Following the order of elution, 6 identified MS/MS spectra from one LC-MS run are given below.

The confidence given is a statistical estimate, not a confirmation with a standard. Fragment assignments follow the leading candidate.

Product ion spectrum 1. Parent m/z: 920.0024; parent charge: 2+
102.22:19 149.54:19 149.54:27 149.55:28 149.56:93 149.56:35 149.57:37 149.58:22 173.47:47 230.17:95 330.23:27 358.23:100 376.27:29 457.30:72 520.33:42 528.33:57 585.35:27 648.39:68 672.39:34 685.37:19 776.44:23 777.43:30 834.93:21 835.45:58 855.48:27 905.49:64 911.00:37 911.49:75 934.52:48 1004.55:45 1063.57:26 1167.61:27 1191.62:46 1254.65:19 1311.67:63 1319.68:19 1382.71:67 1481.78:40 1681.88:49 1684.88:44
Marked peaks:
358.23: b1
230.17: intact tag
911.49: p-NH3^2
457.30: b2
648.39: y5
1382.71: y12
905.49: y7
1311.67: y11
835.45: b6
528.33: b3
934.52: b7
1191.62: b9
1004.55: y8
520.33: y3
1481.78: y13
911.00: p-H2O^2
672.39: b5
376.27: y1
1167.61: y9
585.35: b4
330.23: a1
1063.57: b8
776.44: y6
1254.65: y10
1319.68: b11
Likeliest peptide: (+229.16)-QVAGSYVQ(+0.98)QGAGSK(+229.16)
Confidence: 90%
Also possible: (+229.16)-QVAGSYVQQ(+0.98)GAGSK(+229.16), probability 10%
Modified residues: a TMT 6/10/11-plex tag on the N-terminus, deamidation on Q8 and a TMT 6/10/11-plex tag on K14 | Elemental formula: C74[13C]8H133N19[15N]2O26 | Monoisotopic mass: 1837.9940 Da | Intensity explained: 70% | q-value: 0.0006

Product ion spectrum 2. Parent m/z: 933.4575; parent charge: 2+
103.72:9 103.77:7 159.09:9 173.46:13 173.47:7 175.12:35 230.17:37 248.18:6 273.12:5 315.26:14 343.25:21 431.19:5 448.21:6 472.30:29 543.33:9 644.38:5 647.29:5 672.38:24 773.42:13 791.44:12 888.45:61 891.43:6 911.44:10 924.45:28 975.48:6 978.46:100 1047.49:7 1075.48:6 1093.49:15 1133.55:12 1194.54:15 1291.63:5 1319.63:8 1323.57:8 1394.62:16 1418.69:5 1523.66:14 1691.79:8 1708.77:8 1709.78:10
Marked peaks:
978.46: y9
888.45: b6
230.17: intact tag
175.12: y1
472.30: b2
924.45: p-H2O^2
672.38: b4
343.25: b1
1394.62: y13
1194.54: y11
1093.49: y10
315.26: a1
1523.66: y14
773.42: b5
1133.55: b9
159.09: imm(W)
543.33: b3
1323.57: y12
1319.63: b10
1691.79: b14
448.21: y4
891.43: y8
975.48: b7
1075.48: y10-H2O
644.38: a4
431.19: y4-NH3
1291.63: a10
273.12: y2-NH3
1418.69: b11
Likeliest peptide: (+229.16)-IEAETN(+0.98)STGWVSADR
Confidence: 99%
Modified residues: a TMT 6/10/11-plex tag on the N-terminus and deamidation on N6 | Elemental formula: C76[13C]4H125N20[15N]O30 | Monoisotopic mass: 1864.9006 Da | Intensity explained: 85% | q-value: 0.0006

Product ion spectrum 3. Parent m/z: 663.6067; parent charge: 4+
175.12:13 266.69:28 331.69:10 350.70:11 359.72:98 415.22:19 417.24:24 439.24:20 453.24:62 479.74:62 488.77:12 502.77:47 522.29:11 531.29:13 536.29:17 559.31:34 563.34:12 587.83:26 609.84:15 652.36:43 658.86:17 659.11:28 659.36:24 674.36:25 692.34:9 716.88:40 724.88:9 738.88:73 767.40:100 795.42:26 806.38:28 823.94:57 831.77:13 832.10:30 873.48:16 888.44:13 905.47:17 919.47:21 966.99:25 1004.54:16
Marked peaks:
767.40: y11^2
359.72: y4^2
738.88: b10^2
453.24: b5^2
823.94: y12^2
502.77: b6^2
652.36: y9^2
716.88: y10^2
559.31: b7^2
659.11: p-NH3^4
266.69: y2^2
795.42: b11^2
587.83: y8^2
966.99: b14^2
674.36: b9^2
659.36: int. DGEK(+229.16)
417.24: y5^2
658.86: p-H2O^4
905.47: b5
873.48: y13^2
1004.54: b6
609.84: b8^2
531.29: y7^2
175.12: y1
888.44: b5-NH3
522.29: y7-H2O^2
331.69: b3^2
Likeliest peptide: (+229.16)-RFENEVITEEIVEDGEK(+229.16)R isolated at M+1
Confidence: 99%
Modified residues: a TMT 6/10/11-plex tag on the N-terminus and a TMT 6/10/11-plex tag on K17 | Elemental formula: C109[13C]8H190N28[15N]2O39 | Monoisotopic mass: 2649.4016 Da | Intensity explained: 77% | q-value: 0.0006

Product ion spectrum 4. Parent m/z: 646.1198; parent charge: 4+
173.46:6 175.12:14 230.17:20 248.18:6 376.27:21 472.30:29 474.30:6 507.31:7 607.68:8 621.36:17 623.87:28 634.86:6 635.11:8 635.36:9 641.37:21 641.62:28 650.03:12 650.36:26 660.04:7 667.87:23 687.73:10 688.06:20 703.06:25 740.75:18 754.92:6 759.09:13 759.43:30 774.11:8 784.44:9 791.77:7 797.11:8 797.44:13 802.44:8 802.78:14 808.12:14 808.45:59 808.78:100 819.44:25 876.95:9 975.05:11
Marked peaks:
472.30: b4^2
641.62: p-NH3^4
623.87: y9^2
703.06: b12^3
819.44: y12^2
667.87: b7^2
641.37: p-H2O^4
230.17: intact tag
740.75: b13^3
175.12: y1
802.78: b15^3
876.95: y13^2
660.04: b11^3
754.92: y11^2
474.30: y4
Likeliest peptide: (+229.16)-QK(+229.16)IDEFDK(+229.16)TANELVSR isolated at M+1
Confidence: 99%
Modified residues: a TMT 6/10/11-plex tag on the N-terminus, a TMT 6/10/11-plex tag on K2 and a TMT 6/10/11-plex tag on K8 | Elemental formula: C105[13C]12H193N26[15N]3O35 | Monoisotopic mass: 2579.4528 Da | Intensity explained: 38% | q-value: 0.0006

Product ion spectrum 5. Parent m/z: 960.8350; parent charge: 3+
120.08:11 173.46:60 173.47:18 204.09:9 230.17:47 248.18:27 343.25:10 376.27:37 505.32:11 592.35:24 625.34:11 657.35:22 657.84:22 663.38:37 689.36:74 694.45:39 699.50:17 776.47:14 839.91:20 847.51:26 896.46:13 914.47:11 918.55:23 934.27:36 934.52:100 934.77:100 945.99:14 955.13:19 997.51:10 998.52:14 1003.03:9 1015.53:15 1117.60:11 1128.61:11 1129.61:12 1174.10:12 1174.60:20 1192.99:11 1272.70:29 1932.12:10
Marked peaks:
689.36: b5
230.17: intact tag
663.38: y4
376.27: y1
1272.70: y11
847.51: y6
592.35: y3
918.55: y7
1015.53: b8
776.47: y5
998.52: b8-H2O M+1
896.46: b7-H2O
1129.61: b9 M+1
120.08: imm(F)
914.47: b7
1128.61: b9
505.32: y2
997.51: b8-H2O
Likeliest peptide: (+229.16)-SSGLDPQTINAM(+15.99)FPDAAAAIASEK(+229.16) isolated at M+1
Confidence: 99%
Modified residues: a TMT 6/10/11-plex tag on the N-terminus, oxidation on M12 and a TMT 6/10/11-plex tag on K24 | Elemental formula: C119[13C]8H205N29[15N]2O42S | Monoisotopic mass: 2878.4788 Da | Intensity explained: 41% | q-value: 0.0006

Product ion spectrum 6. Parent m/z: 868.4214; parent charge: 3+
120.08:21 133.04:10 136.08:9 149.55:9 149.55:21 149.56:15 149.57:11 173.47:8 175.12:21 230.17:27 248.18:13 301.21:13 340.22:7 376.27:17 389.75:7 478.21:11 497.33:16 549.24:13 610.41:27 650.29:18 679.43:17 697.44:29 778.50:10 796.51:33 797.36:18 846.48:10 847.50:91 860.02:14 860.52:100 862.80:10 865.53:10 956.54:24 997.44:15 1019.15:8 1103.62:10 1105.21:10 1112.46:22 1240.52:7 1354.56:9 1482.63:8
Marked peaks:
796.51: b6
697.44: b5
610.41: b4
230.17: intact tag
956.54: b7
175.12: y1
120.08: imm(F)
679.43: b5-H2O
497.33: b3
301.21: b1
1103.62: b8
133.04: imm(C(cam))
778.50: b6-H2O
Likeliest peptide: (+229.16)-APVLSVC(+57.02)FGANQDEAFTAGM(+15.99)DR isolated at M+2
Confidence: 85%
Also possible: something unlisted, probability 15%
Modified residues: a TMT 6/10/11-plex tag on the N-terminus, carbamidomethylation on C7 and oxidation on M20 | Elemental formula: C108[13C]4H174N29[15N]O37S2 | Monoisotopic mass: 2600.2202 Da | Intensity explained: 35% | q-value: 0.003

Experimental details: Sampled organism(s): Thermochaetoides thermophila. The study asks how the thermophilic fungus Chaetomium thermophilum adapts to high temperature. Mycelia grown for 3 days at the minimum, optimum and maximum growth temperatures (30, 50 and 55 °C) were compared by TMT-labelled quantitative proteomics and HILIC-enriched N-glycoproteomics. Conditions of this sample: strain: CGMCC 3.17990; material: mycelium; medium: CCM medium; time: 3 days growth; temperature: 30, 50 and 55 °C mixed in one TMT set; fraction: 1. Digestion enzyme: trypsin. These are HCD spectra acquired on Q Exactive Plus.